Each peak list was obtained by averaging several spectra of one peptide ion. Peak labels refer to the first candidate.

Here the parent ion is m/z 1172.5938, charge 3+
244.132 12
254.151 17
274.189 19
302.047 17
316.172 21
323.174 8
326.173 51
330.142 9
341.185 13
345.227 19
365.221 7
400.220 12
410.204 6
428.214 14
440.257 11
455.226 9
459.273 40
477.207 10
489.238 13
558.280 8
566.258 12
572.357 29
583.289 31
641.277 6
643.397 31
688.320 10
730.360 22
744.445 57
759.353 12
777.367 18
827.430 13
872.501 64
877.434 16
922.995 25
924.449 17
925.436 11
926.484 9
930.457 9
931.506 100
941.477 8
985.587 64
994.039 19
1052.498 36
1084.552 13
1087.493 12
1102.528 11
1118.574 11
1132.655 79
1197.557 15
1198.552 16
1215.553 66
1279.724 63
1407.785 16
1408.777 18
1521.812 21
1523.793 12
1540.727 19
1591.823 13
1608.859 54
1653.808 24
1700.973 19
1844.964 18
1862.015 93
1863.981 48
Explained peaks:
274.189 y2
345.227 y3
459.273 y4
572.357 y5
643.397 y6
744.445 y7
872.501 y8
985.587 y9
1132.655 y10
1279.724 y11
1407.785 y12
428.214 b5
777.367 b8
1052.498 b10
1215.553 b11
1540.727 b14
1653.808 b15
1591.823 y14-H2O
1844.964 y17-H2O
922.995 y17-H2O^2
410.204 b5-H2O
688.320 b7-H2O
759.353 b8-H2O
1197.557 b11-H2O
400.220 a5
244.132 GVS internal
254.151 PGV internal
326.173 PVE internal
341.185 PGVS internal
489.238 YPVE internal
1198.552 b11-H2O 13C
1408.777 y12 13C
Assignment: AGEGIFMAFQYPVEIPGVSN(+0.98)QFFLQTALNAVR
Match probability: 0.80
Competing matches: AGEGIFMAFQ(+0.98)YPVEIPGVSNQFFLQTALNAVR, 0.15
These differ only in where the modification sits.
Protein match: Probable ATP-dependent transporter SufC (sufC, P77499) | Organism: Escherichia coli

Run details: Biological source: Escherichia coli. How were the ions fragmented? By HCD.